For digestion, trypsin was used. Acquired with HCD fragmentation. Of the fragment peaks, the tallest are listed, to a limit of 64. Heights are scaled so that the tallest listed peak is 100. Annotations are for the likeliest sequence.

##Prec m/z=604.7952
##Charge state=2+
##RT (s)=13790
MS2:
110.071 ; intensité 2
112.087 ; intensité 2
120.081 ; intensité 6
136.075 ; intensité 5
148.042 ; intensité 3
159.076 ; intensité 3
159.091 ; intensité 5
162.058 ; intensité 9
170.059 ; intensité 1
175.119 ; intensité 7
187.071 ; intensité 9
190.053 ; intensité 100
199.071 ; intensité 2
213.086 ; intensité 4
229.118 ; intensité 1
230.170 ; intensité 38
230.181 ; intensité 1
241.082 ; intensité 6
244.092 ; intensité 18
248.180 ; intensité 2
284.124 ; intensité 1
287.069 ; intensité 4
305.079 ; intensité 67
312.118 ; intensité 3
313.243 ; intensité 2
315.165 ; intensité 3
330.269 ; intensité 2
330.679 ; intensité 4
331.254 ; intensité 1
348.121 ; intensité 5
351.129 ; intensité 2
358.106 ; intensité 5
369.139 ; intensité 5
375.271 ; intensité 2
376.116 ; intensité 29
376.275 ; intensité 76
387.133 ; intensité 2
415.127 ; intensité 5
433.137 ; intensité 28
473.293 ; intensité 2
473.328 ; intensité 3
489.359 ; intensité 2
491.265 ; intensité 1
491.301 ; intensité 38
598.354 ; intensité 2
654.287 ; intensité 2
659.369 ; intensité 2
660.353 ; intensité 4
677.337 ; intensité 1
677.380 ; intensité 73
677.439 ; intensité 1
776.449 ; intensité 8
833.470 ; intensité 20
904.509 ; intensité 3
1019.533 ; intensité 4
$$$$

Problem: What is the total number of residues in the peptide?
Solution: Peptide length = 8 residues.

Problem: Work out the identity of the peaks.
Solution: 159.08 internal DA-CO, 159.09 Imm-W, 162.06 a1, 187.07 internal DA, 190.05 b1, 230.17 cleaved tag, 241.08 b2-CH4SO, 244.09 internal DAG, 287.07 b2-H2O, 305.08 b2, 312.12 b3-CH4SO, 348.12 a3, 358.11 b3-H2O, 369.14 b4-CH4SO, 376.12 b3, 376.28 y1, 415.13 b4-H2O, 433.14 b4, 473.29 y2-H2O, 491.30 y2, 654.29 b6-CH4SO, 659.37 y3-H2O, 660.35 y3-NH3, 677.38 y3, 776.45 y4, 833.47 y5, 904.51 y6, 1019.53 y7

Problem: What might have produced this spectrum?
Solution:
1) [+42.0106]-M[+15.9949]DAGVWDK[+229.1629] (99%)

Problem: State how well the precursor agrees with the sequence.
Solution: Against the calculated m/z of 604.7946, the error is +1.0 ppm.